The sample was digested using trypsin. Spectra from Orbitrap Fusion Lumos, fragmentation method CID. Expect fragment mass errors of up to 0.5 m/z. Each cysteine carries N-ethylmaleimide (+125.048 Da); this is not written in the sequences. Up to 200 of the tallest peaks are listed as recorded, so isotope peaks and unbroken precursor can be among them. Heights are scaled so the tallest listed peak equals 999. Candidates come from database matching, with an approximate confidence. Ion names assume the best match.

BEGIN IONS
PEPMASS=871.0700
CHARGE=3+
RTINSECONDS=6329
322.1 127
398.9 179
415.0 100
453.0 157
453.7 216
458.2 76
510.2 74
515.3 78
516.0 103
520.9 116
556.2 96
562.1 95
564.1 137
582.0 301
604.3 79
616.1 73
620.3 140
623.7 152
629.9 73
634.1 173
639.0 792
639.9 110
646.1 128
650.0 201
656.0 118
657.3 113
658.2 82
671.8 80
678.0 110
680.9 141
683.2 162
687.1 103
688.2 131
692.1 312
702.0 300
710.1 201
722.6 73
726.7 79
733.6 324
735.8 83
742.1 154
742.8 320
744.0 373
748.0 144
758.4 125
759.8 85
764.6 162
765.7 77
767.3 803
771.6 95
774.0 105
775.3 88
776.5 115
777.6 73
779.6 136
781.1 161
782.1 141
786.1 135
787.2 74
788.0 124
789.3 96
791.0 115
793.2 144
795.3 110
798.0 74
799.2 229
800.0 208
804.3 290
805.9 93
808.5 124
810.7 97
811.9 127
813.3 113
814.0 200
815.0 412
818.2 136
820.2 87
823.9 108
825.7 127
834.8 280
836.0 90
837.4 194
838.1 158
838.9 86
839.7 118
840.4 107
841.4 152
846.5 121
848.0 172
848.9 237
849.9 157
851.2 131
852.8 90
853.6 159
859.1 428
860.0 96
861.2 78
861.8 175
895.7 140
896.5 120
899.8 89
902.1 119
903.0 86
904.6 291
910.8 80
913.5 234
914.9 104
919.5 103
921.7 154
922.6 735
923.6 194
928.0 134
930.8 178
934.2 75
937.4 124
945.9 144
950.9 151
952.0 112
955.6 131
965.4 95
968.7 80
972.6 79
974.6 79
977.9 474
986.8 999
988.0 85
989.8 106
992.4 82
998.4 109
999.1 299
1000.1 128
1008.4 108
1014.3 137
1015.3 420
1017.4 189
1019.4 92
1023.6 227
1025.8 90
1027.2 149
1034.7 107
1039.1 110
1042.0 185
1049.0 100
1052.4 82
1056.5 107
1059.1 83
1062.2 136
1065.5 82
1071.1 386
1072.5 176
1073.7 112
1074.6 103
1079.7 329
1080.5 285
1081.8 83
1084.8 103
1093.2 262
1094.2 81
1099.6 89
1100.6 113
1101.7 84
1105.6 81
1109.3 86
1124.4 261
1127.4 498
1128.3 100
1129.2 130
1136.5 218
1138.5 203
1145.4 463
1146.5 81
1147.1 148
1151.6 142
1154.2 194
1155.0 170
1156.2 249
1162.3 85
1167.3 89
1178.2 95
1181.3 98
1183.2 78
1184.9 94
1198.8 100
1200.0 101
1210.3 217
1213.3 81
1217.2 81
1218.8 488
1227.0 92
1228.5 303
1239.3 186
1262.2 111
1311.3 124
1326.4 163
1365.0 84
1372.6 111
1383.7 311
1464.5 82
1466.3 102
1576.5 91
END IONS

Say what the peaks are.
y2+ 322.1; y3+ 453.0; y4+ 582.0; y5+ 639.0; y6+ 710.1; y7+ 767.3; y9+ 1124.4; y10+ 1239.3; y11+ 1326.4; y12++ 692.1; y13++ 742.8; y14++ 799.2; y18++ 1023.6; b7+ 804.3; b10+ 1127.4; b11+ 1228.5; b13+ 1372.6; b14++ 744.0; b16++ 922.6; b18++ 986.8; b19++ 1015.3; b20++ 1079.7; b21++ 1145.4; b22++ 1218.8; b18-H2O++ 977.9; b20-H2O++ 1071.1; y5+ 13C 639.9; b10+ 13C 1128.3

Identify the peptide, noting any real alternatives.
GFVYVHTPLITGSDCEGAGEMFR, 0.99

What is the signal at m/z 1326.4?
Peak m/z 1326.4 -> y11+: the last 11 residues (SDCEGAGEMFR), charge 1+.

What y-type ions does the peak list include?
y2, y3, y4, y5, y6, y7, y9, y10, y11, y12, y13, y14 and y18.

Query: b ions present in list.
b7, b10, b11, b13, b14, b16, b18, b19, b20, b21 and b22.